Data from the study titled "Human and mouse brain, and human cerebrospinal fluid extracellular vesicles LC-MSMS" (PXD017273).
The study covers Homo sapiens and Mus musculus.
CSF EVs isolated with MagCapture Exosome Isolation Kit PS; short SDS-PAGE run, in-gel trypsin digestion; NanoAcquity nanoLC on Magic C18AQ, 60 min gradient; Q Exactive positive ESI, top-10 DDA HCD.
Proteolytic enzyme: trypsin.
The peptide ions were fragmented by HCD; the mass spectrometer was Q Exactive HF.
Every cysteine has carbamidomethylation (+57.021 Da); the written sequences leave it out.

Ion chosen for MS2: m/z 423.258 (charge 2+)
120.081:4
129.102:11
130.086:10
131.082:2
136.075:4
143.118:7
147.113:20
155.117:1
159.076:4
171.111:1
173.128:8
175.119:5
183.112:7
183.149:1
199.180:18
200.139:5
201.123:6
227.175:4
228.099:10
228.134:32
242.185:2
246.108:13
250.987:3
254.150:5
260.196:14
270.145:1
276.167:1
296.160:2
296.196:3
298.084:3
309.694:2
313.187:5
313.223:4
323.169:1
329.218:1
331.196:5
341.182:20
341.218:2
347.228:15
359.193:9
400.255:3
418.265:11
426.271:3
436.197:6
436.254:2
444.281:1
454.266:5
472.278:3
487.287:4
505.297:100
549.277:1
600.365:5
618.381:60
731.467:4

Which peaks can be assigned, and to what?
129.102 [y1-H2O]; 130.086 [y1-NH3]; 131.082 [internal SA-CO]; 143.118 [internal GL-CO]; 147.113 [y1]; 159.076 [internal SA]; 171.111 [internal GL]; 199.180 [internal LI-CO]; 200.139 [a3]; 201.123 [y4-NH3 2+]; 227.175 [internal LI]; 228.099 [internal SAS-H2O]; 228.134 [b3]; 242.185 [y2-H2O]; 246.108 [internal SAS]; 260.196 [y2]; 309.694 [y6 2+]; 313.223 [a4]; 329.218 [y3-H2O]; 341.218 [b4]; 347.228 [y3]; 359.193 [internal ISAS]; 400.255 [y4-H2O]; 418.265 [y4]; 487.287 [y5-H2O]; 505.297 [y5]; 600.365 [y6-H2O]; 618.381 [y6]; 731.467 [y7]

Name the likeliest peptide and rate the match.
* GGLISASIK - 0.99

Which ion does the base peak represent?
The identity of the m/z 505.297 peak is y5: the last 5 residues (SASIK), charge 1+.

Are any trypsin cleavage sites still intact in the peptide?
Zero missed sites.

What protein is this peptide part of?
Calpain-5 (CAPN5, O15484, Homo sapiens), residues 225 to 233 (shared; other genes: 1).

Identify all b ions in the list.
b3 and b4.